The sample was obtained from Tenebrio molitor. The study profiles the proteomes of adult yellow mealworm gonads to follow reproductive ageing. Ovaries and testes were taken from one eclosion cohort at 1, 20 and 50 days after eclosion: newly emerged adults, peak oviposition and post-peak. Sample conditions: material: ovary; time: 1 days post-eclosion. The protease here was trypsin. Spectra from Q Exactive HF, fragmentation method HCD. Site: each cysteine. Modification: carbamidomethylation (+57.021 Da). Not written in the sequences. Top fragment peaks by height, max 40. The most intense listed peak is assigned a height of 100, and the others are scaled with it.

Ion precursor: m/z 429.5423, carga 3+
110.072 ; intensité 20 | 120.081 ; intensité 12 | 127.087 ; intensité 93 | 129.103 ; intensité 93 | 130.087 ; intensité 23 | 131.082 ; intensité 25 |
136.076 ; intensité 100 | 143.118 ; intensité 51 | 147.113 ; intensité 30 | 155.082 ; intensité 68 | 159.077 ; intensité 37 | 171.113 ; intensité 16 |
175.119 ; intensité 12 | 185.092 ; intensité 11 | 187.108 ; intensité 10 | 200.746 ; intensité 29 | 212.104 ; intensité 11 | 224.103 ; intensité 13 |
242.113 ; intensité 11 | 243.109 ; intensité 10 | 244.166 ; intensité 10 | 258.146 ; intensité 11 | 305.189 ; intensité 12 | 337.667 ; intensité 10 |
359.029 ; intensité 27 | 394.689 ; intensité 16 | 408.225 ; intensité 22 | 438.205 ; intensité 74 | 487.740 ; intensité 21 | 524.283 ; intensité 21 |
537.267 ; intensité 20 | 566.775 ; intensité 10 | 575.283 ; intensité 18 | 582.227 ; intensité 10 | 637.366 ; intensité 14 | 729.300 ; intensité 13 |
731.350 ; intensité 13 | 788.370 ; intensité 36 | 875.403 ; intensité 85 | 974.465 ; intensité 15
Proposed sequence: GPSAVSGGHEGGFK
Conf.: 99%
Runners-up: none in contention
Mods: none
Chemical formula: C55H83N17O19
Precursor error: -0.0 ppm
Bond coverage: 10 of 13
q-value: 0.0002
Protein match: Uncharacterized protein (GEV33_011196, A0A8J6HBY8)
Residues: 25-38
Explained peaks: 110.072 imm. H, 120.081 imm. F, 127.087 a2, 129.103 y1-H2O, 130.087 y1-NH3, 131.082 int SA-CO, 143.118 int AV-CO, 147.113 y1, 155.082 b2, 159.077 int SA, 171.113 int AV, 185.092 int PS, 187.108 int VS, 224.103 b3-H2O, 242.113 b3, 258.146 int SAV, 337.667 y6++, 394.689 y8++, 408.225 y4, 438.205 y9++, 487.740 y10++, 537.267 y5, 566.775 y12++, 731.350 y7, 788.370 y8, 875.403 y9, 974.465 y10